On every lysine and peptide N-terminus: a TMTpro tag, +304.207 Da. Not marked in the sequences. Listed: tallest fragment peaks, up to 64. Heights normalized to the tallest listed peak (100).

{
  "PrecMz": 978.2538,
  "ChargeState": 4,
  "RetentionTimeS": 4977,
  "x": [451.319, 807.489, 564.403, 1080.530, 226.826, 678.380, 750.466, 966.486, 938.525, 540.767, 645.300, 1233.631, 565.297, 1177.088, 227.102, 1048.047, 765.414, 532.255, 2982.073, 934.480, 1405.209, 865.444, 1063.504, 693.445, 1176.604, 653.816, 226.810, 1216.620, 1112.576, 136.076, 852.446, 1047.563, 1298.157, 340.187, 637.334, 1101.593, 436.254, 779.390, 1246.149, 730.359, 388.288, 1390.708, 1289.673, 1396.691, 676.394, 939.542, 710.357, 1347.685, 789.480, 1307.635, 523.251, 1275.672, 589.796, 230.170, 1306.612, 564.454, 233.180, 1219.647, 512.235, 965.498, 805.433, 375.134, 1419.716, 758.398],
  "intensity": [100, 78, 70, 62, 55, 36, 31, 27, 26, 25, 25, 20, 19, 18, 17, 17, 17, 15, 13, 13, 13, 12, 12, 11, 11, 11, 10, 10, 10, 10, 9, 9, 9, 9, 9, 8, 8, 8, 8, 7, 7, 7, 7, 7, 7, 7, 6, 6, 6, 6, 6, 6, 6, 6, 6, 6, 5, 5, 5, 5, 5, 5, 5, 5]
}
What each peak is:
451.319  y1
564.403  y2
693.445  y3
750.466  y4
807.489  y5
938.525  y6
1101.593  y7
1216.620  y8
1246.149  y17++
436.254  b1
565.297  b2
678.380  b3
765.414  b4
852.446  b5
966.486  b6
1080.530  b7
1306.612  b9
1419.716  b10
1048.047  b14++
1112.576  b15++
1177.088  b16++
1233.631  b17++
1298.157  b18++
1347.685  b19++
1405.209  b20++
789.480  y5-H2O
1063.504  b7-NH3
1396.691  b20-NH3++
227.102  internal-PE
340.187  internal-PEL
375.134  internal-MGGE
512.235  internal-PELGD
676.394  internal-GDAK
136.076  imm. Y
Call: MEISSNNPELGDAKEEIEVDYMGGEIK, near certain
Elemental formula: C150[13C]21H276N34[15N]6O58S2
Precursor error: +0.4 ppm
Protein match: Beta sliding clamp (dnaN, Q6MRS0)
Measured neutral mass: 3908.986 Da

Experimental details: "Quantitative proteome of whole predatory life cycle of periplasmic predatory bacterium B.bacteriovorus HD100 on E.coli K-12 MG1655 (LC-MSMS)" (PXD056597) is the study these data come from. Origin (species): Bdellovibrio bacteriovorus HD100. Sample conditions: strain: HD100 and K-12 MG1655; material: cell pellet; genotype: wild type; medium: Ca/HEPES buffer. Proteins were cut into peptides with trypsin. Mass spectrometer used: Orbitrap Fusion Lumos.